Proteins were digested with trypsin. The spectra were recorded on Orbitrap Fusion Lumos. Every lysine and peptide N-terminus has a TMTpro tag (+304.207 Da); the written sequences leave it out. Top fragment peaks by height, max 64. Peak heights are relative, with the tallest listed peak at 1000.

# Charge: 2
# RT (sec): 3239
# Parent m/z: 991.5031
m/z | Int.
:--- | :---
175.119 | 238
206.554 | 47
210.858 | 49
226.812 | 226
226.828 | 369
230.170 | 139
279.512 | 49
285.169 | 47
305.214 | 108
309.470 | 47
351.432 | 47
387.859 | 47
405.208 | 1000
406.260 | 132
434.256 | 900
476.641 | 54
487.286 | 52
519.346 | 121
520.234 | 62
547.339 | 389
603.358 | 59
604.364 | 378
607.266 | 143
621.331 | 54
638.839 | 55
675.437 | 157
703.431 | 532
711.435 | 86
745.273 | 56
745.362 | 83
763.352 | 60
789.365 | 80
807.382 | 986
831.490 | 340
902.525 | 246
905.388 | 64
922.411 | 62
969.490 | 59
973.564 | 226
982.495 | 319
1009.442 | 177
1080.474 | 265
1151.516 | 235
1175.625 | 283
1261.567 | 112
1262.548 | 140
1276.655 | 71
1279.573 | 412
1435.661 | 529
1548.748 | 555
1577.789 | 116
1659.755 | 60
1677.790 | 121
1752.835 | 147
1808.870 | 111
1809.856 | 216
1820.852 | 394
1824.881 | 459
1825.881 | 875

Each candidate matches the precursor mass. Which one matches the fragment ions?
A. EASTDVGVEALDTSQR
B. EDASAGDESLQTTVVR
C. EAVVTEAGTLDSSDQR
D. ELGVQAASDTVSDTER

Answer: D, ELGVQAASDTVSDTER.

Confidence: near certain
What each peak is:
175.119	y1
405.208	y3
520.234	y4
607.266	y5
807.382	y7
922.411	y8
1009.442	y9
1080.474	y10
1151.516	y11
1279.573	y12
1435.661	y14
1548.748	y15
434.256	b1
547.339	b2
604.364	b3
703.431	b4
831.490	b5
902.525	b6
973.564	b7
1175.625	b9
1276.655	b10
1577.789	b13
789.365	y7-H2O
905.388	y8-NH3
1261.567	y12-H2O
1262.548	y12-NH3
406.260	a1
519.346	a2
675.437	a4
982.495	parent-H2O++
305.214	whole tag